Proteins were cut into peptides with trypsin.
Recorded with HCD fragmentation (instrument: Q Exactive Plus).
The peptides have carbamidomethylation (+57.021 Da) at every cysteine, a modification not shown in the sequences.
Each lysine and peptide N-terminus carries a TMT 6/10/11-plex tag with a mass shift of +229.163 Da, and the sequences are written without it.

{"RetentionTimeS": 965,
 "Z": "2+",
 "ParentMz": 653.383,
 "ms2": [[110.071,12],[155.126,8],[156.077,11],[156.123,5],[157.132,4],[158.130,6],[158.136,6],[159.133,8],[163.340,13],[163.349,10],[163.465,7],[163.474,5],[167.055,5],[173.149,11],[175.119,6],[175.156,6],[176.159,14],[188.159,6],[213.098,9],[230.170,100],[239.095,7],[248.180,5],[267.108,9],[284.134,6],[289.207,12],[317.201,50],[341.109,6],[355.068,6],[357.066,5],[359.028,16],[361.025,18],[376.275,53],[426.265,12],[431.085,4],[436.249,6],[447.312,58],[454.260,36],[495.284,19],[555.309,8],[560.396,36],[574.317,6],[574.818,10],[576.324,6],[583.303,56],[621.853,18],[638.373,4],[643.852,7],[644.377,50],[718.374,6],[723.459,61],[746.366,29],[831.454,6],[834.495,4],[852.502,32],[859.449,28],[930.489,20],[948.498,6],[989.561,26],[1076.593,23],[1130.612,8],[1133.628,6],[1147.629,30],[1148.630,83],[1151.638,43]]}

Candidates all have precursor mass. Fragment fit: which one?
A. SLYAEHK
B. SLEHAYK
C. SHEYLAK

Candidate C: SHEYLAK. Matched b and y ion counts: 5 for A, 5 for B and 13 for C.

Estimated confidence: 99%
Peaks accounted for: immonium H 110.071; whole tag 230.170; int HE 267.108; a1 289.207; b1 317.201; y1 376.275; a2 426.265; b2-H2O 436.249; y2 447.312; b2 454.260; y6^2 495.284; a3 555.309; y3 560.396; b3 583.303; precursor-H2O^2 644.377; a4 718.374; y4 723.459; b4 746.366; a5 831.454; y5-H2O 834.495; y5 852.502; b5 859.449; b6 930.489; y6 989.561